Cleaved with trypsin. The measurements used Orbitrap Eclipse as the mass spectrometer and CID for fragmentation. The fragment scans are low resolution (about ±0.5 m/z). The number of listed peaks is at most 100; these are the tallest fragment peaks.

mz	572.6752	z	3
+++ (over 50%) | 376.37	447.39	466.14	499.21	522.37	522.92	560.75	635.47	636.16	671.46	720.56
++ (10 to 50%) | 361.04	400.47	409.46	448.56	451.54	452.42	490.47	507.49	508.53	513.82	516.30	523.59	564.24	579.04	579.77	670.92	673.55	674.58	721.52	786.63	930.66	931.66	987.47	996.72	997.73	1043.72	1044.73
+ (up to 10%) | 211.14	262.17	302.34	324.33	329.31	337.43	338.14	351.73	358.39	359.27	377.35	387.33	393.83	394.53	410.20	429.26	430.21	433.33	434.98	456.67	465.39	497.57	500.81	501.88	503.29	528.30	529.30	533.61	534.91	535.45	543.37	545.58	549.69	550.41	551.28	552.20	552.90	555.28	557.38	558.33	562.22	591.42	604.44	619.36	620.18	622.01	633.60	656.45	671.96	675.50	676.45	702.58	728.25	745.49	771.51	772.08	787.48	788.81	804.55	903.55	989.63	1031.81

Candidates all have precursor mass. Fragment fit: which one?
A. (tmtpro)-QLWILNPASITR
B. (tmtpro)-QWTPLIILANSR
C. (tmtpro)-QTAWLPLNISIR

B: (tmtpro)-QWTPLIILANSR. b and y ions matched in the spectrum: 1 for A, 16 for B and 3 for C.

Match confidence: firm
Assignments:
  337.43 y6(2+)
  361.04 b3(2+)
  376.37 y3
  377.35 y3 13C
  393.83 y7(2+)
  409.46 b4(2+)
  433.33 b1
  447.39 y4
  448.56 y4 13C
  499.21 y9(2+)
  522.37 b6(2+)
  579.04 b7(2+)
  619.36 b2
  635.47 b8(2+)
  670.92 b9(2+)
  673.55 y6
  674.58 y6 13C
  720.56 b3
  721.52 b3 13C
  786.63 y7
  787.48 y7 13C
  930.66 b5
  996.72 y9
  997.73 y9 13C
  1043.72 b6